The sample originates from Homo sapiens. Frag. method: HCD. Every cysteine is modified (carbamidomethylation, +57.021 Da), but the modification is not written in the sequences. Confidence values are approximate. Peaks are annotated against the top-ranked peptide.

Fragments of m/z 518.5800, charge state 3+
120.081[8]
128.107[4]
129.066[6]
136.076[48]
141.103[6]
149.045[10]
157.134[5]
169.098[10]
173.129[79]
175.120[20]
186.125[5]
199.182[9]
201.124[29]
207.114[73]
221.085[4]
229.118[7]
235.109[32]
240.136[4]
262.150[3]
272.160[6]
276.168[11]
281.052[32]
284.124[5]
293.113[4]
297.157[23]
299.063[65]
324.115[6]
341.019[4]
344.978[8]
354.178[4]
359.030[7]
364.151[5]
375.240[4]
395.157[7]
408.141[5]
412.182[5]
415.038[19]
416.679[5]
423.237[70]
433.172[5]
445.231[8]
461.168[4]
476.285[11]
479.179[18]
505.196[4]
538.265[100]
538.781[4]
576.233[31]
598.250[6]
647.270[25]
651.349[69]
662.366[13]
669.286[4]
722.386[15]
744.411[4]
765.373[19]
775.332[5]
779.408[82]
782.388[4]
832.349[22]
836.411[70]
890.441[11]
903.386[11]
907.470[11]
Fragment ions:
m/z 120.081: imm(F)
m/z 129.066: GA internal
m/z 136.076: imm(Y)
m/z 141.103: PA-CO internal
m/z 169.098: PA internal
m/z 175.120: y1
m/z 201.124: LD-CO internal
m/z 207.114: a2
m/z 229.118: LD internal
m/z 235.109: b2
m/z 276.168: y2
m/z 284.124: DPA internal
m/z 293.113: YE internal
m/z 297.157: PAQ internal
m/z 354.178: PAQG internal
m/z 364.151: b3
m/z 408.141: YED internal
m/z 412.182: DPAQ internal
m/z 423.237: y3
m/z 445.231: y8-H2O²⁺
m/z 461.168: b4-H2O
m/z 479.179: b4
m/z 505.196: YEDP internal
m/z 538.265: y4
m/z 576.233: b5
m/z 647.270: b6
m/z 651.349: y5
m/z 722.386: y6
m/z 775.332: b7
m/z 779.408: y7
m/z 832.349: b8
m/z 890.441: y8-NH3
m/z 903.386: b9
m/z 907.470: y8
Plausible peptides:
1. AYEDPAQGALDFTR (confidence 0.99)
Modifications: none
Molecular formula: C68H100N18O24
Calculated monoisotopic mass: 1552.7158 Da
Precursor mass error: +1.5 ppm
Matched intensity: 65%
Backbone bonds with an ion: 12 of 13
Source protein: Ephrin type-A receptor 1 (EPHA1, P21709)
Residues: 604-617
Neutral mass: 1552.718 Da
Residues whose order the peaks leave open: A1-Y2